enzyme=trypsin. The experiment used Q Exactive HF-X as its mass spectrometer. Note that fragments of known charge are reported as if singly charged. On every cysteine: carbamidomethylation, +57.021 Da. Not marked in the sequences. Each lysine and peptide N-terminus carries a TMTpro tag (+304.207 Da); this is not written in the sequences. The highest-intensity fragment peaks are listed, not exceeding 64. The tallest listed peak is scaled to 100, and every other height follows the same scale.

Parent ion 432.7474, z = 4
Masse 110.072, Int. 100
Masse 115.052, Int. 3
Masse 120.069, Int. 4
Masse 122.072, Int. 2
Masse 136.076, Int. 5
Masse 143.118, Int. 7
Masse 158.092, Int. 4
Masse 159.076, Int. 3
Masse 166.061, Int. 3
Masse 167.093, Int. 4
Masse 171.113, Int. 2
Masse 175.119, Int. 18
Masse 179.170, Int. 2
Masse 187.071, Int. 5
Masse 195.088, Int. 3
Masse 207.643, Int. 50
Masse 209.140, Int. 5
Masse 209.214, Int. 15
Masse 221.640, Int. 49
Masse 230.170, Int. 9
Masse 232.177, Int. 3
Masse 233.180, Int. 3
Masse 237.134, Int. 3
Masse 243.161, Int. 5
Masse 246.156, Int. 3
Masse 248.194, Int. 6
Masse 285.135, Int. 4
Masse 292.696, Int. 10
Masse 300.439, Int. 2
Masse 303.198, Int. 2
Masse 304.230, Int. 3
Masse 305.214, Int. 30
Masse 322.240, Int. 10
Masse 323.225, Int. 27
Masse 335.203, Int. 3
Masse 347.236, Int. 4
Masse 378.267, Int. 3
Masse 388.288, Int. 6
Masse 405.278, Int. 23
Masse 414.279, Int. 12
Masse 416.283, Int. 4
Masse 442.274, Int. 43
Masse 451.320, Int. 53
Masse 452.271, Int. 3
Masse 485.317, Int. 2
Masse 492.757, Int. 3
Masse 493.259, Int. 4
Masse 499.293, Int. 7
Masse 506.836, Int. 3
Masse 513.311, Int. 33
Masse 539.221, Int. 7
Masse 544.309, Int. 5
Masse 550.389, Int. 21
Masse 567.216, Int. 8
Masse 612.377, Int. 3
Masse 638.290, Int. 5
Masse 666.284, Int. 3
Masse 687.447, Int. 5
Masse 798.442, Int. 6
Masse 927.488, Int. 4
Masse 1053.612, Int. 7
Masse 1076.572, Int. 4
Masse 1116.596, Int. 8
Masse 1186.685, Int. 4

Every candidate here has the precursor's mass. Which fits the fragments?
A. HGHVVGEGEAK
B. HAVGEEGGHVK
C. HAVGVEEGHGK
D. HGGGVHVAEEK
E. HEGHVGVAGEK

Pick B, HAVGEEGGHVK. The b and y ion matches total 4 for A, 12 for B, 7 for C, 4 for D and 3 for E.

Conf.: high, 99%
Annotation:
110.072 → imm. H
143.118 → internal-AV-CO
159.076 → internal-GE-CO
167.093 → internal-GH-CO
171.113 → internal-AV
187.071 → internal-GE
195.088 → internal-GH
209.140 → internal-HV-CO
221.640 → b1++
237.134 → internal-HV
305.214 → tag ion
335.203 → b4++
414.279 → a1
442.274 → b1
451.320 → y1
485.317 → a2
492.757 → b7++
493.259 → b7++ isotope
513.311 → b2
550.389 → y2
612.377 → b3
687.447 → y3
798.442 → b5
927.488 → b6
1116.596 → y8